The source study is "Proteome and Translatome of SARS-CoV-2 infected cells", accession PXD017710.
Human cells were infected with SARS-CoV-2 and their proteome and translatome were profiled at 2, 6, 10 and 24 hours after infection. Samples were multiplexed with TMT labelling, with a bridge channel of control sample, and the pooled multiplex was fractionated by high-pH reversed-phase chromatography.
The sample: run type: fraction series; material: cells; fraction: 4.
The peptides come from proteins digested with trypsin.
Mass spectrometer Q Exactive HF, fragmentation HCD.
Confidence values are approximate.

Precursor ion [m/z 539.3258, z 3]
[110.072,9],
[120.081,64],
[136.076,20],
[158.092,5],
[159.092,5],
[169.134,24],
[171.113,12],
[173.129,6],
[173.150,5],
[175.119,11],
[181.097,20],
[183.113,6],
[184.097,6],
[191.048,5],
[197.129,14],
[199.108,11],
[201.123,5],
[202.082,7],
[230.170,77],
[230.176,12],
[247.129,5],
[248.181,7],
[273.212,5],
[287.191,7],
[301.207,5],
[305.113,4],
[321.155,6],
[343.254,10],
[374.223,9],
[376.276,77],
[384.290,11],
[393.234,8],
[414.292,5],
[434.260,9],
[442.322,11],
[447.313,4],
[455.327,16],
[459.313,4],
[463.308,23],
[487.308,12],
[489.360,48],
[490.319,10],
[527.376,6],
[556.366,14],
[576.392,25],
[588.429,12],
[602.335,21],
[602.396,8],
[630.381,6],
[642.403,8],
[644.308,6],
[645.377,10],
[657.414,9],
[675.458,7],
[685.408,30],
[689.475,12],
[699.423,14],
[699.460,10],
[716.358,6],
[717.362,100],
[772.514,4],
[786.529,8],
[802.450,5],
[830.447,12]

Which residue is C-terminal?
The residue is lysine (K).

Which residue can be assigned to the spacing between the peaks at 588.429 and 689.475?
The residue matching the gap of 101.046 is threonine (T), residue mass 101.048.

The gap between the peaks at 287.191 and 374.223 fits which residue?
The spacing of 87.032 matches serine (S), whose residue mass is 87.032.

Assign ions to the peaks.
717.36: b5
230.17: intact tag
376.28: y1
489.36: y2
602.34: b4
588.43: y3
487.31: b3
689.48: y4
830.45: b6
374.22: b2
786.53: y5
287.19: b1
802.45: a6
459.31: a3

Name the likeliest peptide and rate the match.
(tmt)-GSIDDLPTVLK(tmt)
Conf.: 0.99
Also possible: none found

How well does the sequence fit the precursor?
The calculated m/z equals 539.3272; accordingly, the error equals -2.6 ppm.

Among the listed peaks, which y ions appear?
y1, y2, y3, y4 and y5.

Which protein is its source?
Unhealthy ribosome biogenesis protein 2 homolog (URB2, Q14146), residues 1413 to 1423.